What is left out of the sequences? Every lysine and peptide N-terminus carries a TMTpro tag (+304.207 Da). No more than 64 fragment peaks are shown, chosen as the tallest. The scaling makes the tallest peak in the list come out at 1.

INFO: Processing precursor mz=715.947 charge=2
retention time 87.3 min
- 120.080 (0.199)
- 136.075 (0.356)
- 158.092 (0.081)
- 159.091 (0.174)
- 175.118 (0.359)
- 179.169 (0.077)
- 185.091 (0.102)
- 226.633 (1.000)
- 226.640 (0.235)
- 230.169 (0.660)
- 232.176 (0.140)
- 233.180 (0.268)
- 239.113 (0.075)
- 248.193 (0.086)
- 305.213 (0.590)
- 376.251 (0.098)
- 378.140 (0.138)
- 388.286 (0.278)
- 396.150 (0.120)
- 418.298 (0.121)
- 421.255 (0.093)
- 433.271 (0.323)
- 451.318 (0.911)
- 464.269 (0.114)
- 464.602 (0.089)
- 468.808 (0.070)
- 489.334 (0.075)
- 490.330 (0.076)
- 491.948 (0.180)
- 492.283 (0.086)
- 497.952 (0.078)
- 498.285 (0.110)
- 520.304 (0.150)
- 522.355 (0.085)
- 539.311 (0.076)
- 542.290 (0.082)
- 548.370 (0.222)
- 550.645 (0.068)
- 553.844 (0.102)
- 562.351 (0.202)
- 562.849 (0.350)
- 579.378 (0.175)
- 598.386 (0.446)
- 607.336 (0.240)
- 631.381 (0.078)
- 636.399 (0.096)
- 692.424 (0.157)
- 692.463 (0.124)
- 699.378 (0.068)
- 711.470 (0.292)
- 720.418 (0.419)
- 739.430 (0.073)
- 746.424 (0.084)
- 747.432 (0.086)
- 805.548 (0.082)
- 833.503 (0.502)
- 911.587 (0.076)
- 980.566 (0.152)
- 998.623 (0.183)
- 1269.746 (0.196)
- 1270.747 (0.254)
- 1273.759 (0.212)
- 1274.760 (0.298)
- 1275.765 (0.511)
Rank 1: QSSLLFK
ID confidence: 0.99
Not ruled out: n/a
Calculated monoisotopic mass: 1429.8790 Da; Share of listed intensity explained: 34%; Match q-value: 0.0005; Order not shown by the fragments: none
Labelled peaks: imm. F at 120.080; tag ion at 305.213; b1 at 433.271; y1 at 451.318; b2 at 520.304; y2 at 598.386; b3 at 607.336; a4 at 692.424; y3 at 711.470; b4 at 720.418; b5 at 833.503; y5 at 911.587; b6 at 980.566; y6 at 998.623

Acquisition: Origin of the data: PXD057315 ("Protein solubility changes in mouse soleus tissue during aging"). Species sampled: Mus musculus. Conditions of this sample: run type: fraction series; material: soleus muscle; fraction: 30. The proteins underwent trypsin digestion. Spectra from Orbitrap Exploris 480, fragmentation method HCD.